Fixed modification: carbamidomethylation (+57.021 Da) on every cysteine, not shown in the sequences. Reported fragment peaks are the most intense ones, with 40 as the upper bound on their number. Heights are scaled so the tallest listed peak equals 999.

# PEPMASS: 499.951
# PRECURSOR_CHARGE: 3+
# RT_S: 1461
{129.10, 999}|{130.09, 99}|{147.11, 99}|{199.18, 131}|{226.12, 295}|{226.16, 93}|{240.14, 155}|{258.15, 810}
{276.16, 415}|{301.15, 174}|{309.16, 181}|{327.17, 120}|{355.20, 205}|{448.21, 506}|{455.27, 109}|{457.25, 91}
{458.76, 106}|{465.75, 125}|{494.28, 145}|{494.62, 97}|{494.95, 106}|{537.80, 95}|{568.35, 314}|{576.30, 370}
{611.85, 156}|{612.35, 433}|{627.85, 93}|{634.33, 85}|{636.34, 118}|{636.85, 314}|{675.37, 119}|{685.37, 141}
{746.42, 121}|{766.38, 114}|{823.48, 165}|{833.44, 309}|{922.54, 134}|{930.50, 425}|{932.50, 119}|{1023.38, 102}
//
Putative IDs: {"KPQTLPSAVKGDEK": "99%"}
Elemental formula: C65H112N18O22; Share of listed intensity explained: 81%; Protein: Nuclear inhibitor of protein phosphatase 1 (PPP1R8, Q12972); Measured neutral mass: 1496.831 Da; Order not fixed by the main ion series: Q3-T4, G11-D12
Ions assigned:
- 129.10: y1-H2O
- 258.15: y2-H2O
- 448.21: y4
- 930.50: y9
- 276.16: y2
- 576.30: y5
- 636.85: y12^2
- 568.35: b5
- 833.44: y8
- 226.12: internal-PQ
- 355.20: internal-PSAV
- 309.16: internal-PQT-H2O
- 301.15: internal-KGD
- 823.48: b8
- 611.85: b12^2
- 494.28: precursor-NH3^3
- 685.37: y13^2
- 922.54: b9
- 465.75: y9^2
- 746.42: y7
- 327.17: internal-PQT
- 675.37: y6
- 455.27: b4
- 130.09: y1-NH3
- 147.11: y1
- 226.16: b2
- 627.85: y12-H2O^2
- 457.25: y13^3

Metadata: Material from Homo sapiens was analysed. Fragment ions were generated by HCD.